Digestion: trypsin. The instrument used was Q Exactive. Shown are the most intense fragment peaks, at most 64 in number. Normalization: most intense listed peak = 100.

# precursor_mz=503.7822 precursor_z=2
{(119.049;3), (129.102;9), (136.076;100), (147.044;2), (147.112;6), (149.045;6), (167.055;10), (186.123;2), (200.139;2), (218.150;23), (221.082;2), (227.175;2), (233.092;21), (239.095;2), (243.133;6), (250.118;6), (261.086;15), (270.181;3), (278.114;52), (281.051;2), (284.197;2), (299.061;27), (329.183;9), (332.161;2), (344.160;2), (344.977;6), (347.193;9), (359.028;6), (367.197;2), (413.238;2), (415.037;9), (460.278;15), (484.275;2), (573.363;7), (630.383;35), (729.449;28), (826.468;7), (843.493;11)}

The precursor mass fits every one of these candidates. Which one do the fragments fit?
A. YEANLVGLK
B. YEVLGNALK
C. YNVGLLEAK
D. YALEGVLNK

Select C (YNVGLLEAK). Matched b and y ions per candidate: 2 for A, 2 for B, 9 for C and 2 for D.

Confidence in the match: very high, 99%
Peak identities: 129.102 y1-H2O, 136.076 immonium Y, 147.112 y1, 200.139 y2-H2O, 218.150 y2, 227.175 internal-LL, 243.133 internal-LE, 250.118 a2, 261.086 b2-NH3, 270.181 internal-VGL, 278.114 b2, 284.197 internal-GLL, 329.183 y3-H2O, 347.193 y3, 413.238 internal-GLLE, 460.278 y4, 573.363 y5, 630.383 y6, 729.449 y7, 826.468 y8-NH3, 843.493 y8